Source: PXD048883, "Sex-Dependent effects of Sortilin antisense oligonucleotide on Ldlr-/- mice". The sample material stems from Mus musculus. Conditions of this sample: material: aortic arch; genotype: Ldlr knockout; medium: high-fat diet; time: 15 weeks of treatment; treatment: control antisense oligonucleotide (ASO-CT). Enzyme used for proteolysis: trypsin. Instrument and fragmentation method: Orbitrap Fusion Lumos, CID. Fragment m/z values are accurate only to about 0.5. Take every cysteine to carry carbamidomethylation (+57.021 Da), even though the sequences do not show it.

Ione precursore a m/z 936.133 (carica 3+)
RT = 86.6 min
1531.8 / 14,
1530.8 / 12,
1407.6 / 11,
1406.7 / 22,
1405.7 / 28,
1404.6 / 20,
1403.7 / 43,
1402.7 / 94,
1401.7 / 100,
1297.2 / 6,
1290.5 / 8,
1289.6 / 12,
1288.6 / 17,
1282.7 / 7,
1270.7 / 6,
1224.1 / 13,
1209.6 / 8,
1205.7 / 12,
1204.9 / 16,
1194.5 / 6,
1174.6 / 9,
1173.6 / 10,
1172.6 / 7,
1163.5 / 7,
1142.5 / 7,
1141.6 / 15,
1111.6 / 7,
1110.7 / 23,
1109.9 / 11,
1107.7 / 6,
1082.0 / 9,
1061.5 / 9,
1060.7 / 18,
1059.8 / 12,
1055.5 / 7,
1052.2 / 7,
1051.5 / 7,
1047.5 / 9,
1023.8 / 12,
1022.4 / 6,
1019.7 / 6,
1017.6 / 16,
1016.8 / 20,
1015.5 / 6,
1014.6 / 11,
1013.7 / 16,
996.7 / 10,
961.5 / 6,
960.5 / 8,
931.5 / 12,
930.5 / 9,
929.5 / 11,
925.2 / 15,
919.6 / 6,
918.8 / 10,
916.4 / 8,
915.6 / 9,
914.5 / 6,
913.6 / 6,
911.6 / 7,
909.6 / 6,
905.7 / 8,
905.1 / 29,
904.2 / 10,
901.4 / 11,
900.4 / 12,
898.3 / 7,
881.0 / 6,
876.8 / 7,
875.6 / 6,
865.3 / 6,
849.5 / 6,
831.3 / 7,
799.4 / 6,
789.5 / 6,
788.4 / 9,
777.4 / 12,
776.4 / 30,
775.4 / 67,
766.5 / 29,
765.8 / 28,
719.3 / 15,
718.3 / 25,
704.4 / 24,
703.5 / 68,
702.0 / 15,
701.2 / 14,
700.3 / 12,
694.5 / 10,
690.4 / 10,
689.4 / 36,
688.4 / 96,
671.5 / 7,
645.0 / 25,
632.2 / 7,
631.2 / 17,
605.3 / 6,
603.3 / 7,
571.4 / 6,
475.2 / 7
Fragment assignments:
ion	m/z
y6+	688.4
y7+	775.4
y9+	931.5
y13+	1405.7
y13++	703.5
b9+	900.4
b11+	1141.6
b12+	1288.6
b13+	1401.7
b19++	1016.8
y13-H2O++	694.5
b12-H2O+	1270.7
y6+ 13C	689.4
y7+ 13C	776.4
b11+ 13C	1142.5
b12+ 13C	1289.6
b13+ 13C	1402.7
y13+ 13C	1406.7
Leading candidate: APGPVDAYEIQFIPM(ox)TEGVSPPFTAR - probable
Modified residues: oxidation on M15; Molecular formula: C128H192N30O39S; Calculated mass: 2805.3684 Da; Bonds covered: 7 of 25; Precursor neutral mass: 2805.377 Da; Stretches of unproven order: A1-E9, I10-Q11, P14-E17, G18-V19, P21-R26